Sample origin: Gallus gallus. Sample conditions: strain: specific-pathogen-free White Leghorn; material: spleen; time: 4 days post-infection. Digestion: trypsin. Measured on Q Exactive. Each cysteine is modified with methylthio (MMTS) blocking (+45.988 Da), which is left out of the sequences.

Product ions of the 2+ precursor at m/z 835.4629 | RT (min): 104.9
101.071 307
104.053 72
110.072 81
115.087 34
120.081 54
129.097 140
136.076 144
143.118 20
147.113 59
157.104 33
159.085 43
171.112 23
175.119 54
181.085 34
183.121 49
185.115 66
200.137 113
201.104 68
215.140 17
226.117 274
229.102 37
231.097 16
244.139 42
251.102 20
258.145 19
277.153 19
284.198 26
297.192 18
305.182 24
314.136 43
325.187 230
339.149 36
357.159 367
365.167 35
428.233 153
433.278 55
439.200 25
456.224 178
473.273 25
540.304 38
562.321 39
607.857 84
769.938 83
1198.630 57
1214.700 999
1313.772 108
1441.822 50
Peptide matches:
  MPQVPTDLLLETGKK: almost certain, 99%
Modified residues: none
Mass error: -0.5 ppm
Protein: Albumin (ALB, P19121)
Residues: 443-457
Neutral mass: 1668.911 Da
Order not fixed by the main ion series: P5-L10, T12-K14
Explained peaks:
101.071 307 imm Q
104.053 72 imm M
110.072 81 unknown
115.087 34 unknown
120.081 54 unknown
129.097 140 unknown
136.076 144 unknown
143.118 20 unknown
147.113 59 y(1)
157.104 33 unknown
159.085 43 unknown
171.112 23 unknown
175.119 54 unknown
181.085 34 unknown
183.121 49 unknown
185.115 66 unknown
200.137 113 unknown
201.104 68 a(2)
215.140 17 unknown
226.117 274 int(PQ)
229.102 37 b(2)
231.097 16 int(ET)
244.139 42 unknown
251.102 20 unknown
258.145 19 unknown
277.153 19 unknown
284.198 26 unknown
297.192 18 unknown
305.182 24 unknown
314.136 43 int(PTD)
325.187 230 int(PQV)
339.149 36 b(3)-H2O
357.159 367 b(3)
365.167 35 unknown
428.233 153 a(4)
433.278 55 y(4)
439.200 25 b(4)-NH3
456.224 178 b(4)
473.273 25 unknown
540.304 38 int(PTDLL)
562.321 39 y(5)
607.857 84 y(11)^2
769.938 83 y(14)^2
1198.630 57 unknown
1214.700 999 y(11)
1313.772 108 y(12)
1441.822 50 y(13)